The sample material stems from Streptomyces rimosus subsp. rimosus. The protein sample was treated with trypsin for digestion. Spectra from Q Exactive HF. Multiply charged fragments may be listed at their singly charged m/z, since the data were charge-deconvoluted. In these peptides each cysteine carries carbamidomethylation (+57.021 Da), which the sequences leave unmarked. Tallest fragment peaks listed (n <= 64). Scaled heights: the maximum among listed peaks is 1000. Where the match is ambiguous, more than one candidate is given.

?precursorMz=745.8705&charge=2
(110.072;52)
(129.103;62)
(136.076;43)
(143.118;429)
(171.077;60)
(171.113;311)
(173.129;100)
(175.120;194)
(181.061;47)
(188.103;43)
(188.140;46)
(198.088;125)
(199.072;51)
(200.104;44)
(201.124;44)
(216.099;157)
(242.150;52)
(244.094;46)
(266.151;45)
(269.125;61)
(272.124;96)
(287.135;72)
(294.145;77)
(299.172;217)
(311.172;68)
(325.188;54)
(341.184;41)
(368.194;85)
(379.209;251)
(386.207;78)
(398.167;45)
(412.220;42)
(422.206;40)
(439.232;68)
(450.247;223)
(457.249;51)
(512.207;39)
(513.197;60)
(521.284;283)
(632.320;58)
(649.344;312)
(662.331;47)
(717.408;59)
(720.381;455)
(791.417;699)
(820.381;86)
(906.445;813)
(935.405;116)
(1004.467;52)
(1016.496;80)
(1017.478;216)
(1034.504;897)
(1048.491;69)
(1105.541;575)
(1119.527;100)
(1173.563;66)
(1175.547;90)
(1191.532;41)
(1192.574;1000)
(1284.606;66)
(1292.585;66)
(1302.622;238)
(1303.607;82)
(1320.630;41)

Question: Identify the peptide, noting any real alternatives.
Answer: GLQSAQDAAQAAGFR
Posterior probability: 99%
Other candidates: none

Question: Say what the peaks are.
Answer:
ion	m/z
a2	143.118
b2	171.113
y1	175.120
internal-QS-CO	188.103
internal-QS-H2O	198.088
internal-AQ	200.104
internal-QS	216.099
internal-LQ	242.150
internal-QD	244.094
internal-QSA-H2O	269.125
internal-QSA	287.135
b3	299.172
b4-H2O	368.194
y3	379.209
b4	386.207
b5-H2O	439.232
y4	450.247
y5	521.284
y6-NH3	632.320
y6	649.344
y7	720.381
y8	791.417
y9	906.445
y10-H2O	1016.496
y10-NH3	1017.478
y10	1034.504
y11	1105.541
y12-NH3	1175.547
y12	1192.574
y13-H2O	1302.622
y13-NH3	1303.607
y13	1320.630

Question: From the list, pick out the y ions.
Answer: y1, y3, y4, y5, y6, y7, y8, y9, y10, y11, y12 and y13.

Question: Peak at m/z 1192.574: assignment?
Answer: The ion y12 accounts for m/z 1192.574: the last 12 residues (SAQDAAQAAGFR), charge 1+.

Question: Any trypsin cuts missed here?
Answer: Missed sites: 0.